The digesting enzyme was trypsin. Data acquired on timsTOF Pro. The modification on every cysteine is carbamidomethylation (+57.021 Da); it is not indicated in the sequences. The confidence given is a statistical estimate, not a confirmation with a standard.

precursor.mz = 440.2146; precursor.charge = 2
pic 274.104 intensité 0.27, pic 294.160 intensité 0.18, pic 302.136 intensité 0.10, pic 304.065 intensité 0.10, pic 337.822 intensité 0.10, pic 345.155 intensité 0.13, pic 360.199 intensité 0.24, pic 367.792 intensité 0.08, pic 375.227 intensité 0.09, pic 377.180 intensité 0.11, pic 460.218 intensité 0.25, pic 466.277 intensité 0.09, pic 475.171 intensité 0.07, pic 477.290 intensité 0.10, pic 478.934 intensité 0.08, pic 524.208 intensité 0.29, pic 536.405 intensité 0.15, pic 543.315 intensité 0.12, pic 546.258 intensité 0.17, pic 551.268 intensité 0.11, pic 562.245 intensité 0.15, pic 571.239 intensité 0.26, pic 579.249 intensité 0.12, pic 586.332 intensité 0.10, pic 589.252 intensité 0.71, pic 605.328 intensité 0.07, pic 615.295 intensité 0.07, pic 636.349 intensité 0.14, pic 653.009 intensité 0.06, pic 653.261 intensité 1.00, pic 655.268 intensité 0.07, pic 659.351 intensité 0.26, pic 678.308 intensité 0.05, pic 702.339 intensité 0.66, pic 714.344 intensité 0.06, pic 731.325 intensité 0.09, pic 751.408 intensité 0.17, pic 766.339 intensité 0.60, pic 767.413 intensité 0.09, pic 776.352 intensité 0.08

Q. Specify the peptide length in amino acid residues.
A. Its length is 7 residues.

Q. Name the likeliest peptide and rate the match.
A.
1. IIEM(ox)SDR 98%

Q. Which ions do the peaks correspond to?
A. y5 = 653.26 | y6-CH4SO = 702.34 | y6 = 766.34 | y4 = 524.21 | y4-CH4SO = 460.22 | y3 = 377.18

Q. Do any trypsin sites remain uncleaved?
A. No missed sites.

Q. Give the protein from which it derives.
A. Multifunctional fusion protein (fabZ, A0A1M5SPV4), residues 344 to 350.

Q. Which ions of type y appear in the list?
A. y3, y4, y5 and y6.